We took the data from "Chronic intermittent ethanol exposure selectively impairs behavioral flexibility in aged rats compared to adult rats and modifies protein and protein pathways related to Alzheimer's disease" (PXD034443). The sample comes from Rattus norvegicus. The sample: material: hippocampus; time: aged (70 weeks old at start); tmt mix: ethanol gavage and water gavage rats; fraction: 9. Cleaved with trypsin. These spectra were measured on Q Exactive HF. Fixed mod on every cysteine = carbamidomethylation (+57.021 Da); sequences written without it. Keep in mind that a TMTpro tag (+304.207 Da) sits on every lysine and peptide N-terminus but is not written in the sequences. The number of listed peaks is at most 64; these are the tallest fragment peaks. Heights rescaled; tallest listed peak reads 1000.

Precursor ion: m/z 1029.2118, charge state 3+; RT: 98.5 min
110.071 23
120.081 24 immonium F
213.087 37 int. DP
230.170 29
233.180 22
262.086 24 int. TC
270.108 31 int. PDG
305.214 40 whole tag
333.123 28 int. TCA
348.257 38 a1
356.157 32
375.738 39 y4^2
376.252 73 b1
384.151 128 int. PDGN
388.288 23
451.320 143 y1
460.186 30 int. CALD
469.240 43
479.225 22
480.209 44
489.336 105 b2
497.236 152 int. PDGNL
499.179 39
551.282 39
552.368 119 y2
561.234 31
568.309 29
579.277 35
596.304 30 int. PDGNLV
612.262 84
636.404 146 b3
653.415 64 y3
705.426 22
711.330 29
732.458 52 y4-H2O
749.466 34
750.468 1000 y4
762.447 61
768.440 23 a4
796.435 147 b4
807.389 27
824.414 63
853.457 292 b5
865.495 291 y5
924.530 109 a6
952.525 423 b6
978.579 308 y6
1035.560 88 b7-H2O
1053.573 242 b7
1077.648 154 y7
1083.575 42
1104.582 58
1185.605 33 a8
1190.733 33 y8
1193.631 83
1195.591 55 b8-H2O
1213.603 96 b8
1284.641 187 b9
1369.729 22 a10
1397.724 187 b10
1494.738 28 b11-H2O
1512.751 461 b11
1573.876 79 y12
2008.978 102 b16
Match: ALFCGVTCALDPDGNLVLDPTTK, very strong
Modifications: only the fixed ones
Chemical formula: C123[13C]14H223N29[15N]4O42S2
Monoisotopic mass: 3084.6121 Da
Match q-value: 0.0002